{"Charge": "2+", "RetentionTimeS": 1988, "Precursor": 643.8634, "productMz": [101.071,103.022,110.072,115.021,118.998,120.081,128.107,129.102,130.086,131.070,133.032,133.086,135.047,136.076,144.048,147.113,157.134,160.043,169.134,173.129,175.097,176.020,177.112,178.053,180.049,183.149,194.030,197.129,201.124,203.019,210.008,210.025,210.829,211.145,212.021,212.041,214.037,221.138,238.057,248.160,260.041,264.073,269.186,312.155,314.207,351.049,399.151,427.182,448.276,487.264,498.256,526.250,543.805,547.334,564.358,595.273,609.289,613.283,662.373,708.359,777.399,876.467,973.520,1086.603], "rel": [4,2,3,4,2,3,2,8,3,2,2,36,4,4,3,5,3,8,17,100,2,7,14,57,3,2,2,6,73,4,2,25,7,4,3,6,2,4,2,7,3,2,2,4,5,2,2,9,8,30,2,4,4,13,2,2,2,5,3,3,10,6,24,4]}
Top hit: TVLPVDDVSITK
Confidence: 0.99
Modified residues: none; Monoisotopic mass: 1285.7129 Da; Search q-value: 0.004; Observed mass: 1285.712 Da; Specificity: one end was not made by the enzyme; Order not shown by the fragments: T1-V2, D7-V8, S9-I10
Explained peaks:
* 129.10 = y1-H2O
* 130.09 = y1-NH3
* 147.11 = y1
* 169.13 = internal-PV-CO
* 173.13 = a2
* 183.15 = internal-LP-CO
* 197.13 = internal-PV
* 201.12 = b2
* 211.15 = internal-LP
* 248.16 = y2
* 312.16 = internal-PVD
* 314.21 = b3
* 427.18 = internal-PVDD
* 448.28 = y4
* 487.26 = y9++
* 526.25 = internal-PVDDV
* 543.81 = y10++
* 613.28 = internal-PVDDVS
* 662.37 = y6
* 777.40 = y7
* 876.47 = y8
* 973.52 = y9
* 1086.60 = y10

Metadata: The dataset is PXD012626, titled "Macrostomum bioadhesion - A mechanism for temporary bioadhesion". The sample was sourced from Macrostomum lignano. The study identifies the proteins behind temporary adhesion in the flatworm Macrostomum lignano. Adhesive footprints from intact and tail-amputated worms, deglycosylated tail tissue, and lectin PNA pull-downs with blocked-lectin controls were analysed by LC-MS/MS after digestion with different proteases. Footprint, tail tissue or PNA pull-down proteins reduced (DTT), alkylated (iodoacetamide), digested with trypsin, chymotrypsin, V8, LysC or LysN, ZipTip C18 cleanup; nano-HPLC C18 column coupled to Q Exactive. The sample: strain: DV1; material: adhesive footprints. Enzymatic digestion was performed using trypsin. Run on Q Exactive, fragmented with HCD.